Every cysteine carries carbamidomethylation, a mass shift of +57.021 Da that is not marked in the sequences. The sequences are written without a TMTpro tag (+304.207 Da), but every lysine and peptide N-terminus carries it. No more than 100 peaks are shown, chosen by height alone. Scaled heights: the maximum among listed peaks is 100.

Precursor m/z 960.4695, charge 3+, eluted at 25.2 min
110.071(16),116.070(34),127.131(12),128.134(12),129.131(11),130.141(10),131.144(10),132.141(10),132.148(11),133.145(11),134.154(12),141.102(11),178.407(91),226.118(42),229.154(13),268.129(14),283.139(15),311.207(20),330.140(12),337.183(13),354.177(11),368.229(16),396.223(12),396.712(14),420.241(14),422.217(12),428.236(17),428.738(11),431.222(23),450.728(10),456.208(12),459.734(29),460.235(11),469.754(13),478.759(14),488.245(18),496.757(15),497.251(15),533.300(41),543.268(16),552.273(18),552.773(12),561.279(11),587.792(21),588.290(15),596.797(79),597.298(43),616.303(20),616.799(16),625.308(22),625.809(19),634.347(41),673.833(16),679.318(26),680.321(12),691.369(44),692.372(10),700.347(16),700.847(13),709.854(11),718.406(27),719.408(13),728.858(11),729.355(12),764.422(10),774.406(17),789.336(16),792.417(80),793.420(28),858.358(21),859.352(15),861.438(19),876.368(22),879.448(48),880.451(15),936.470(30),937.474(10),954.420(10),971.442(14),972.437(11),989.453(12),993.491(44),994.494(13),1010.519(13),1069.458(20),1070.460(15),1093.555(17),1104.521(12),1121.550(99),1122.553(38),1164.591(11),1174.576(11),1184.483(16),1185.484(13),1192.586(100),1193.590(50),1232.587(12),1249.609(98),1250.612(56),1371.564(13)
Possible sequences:
* GGNTGTSGGQAGPAGLSTPSTSTSNNSLP (prob. 99%)
Chemical formula: C110[13C]7H192N34[15N]2O48; Bonds covered: 13 of 28; From protein: AT-rich interactive domain-containing protein 3A (ARID3A, Q99856); Protein positions: 565-593; Observed mass: 2878.387 Da
Annotation: 116.070 -> y1; 127.131 -> reporter ion; 128.134 -> reporter ion; 129.131 -> reporter ion; 130.141 -> reporter ion; 131.144 -> reporter ion; 132.141 -> reporter ion; 132.148 -> reporter ion; 133.145 -> reporter ion; 134.154 -> reporter ion; 226.118 -> AGP internal; 229.154 -> y2; 283.139 -> GPAG internal; 330.140 -> GNTG internal; 354.177 -> QAGP internal; 533.300 -> b3; 634.347 -> b4; 691.369 -> b5; 692.372 -> b5+i; 764.422 -> a6; 774.406 -> b6-H2O; 792.417 -> b6; 793.420 -> b6+i; 861.438 -> b7-H2O; 879.448 -> b7; 880.451 -> b7+i; 936.470 -> b8; 937.474 -> b8+i; 989.453 -> y10-H2O; 993.491 -> b9; 994.494 -> b9+i; 1093.555 -> a10; 1104.521 -> y11; 1121.550 -> b10; 1122.553 -> b10+i; 1164.591 -> a11; 1174.576 -> b11-H2O; 1192.586 -> b11; 1193.590 -> b11+i; 1232.587 -> b12-NH3; 1249.609 -> b12; 1250.612 -> b12+i

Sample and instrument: This one is from Homo sapiens. Enzyme: trypsin. Instrument and fragmentation method: Orbitrap Fusion Lumos, HCD.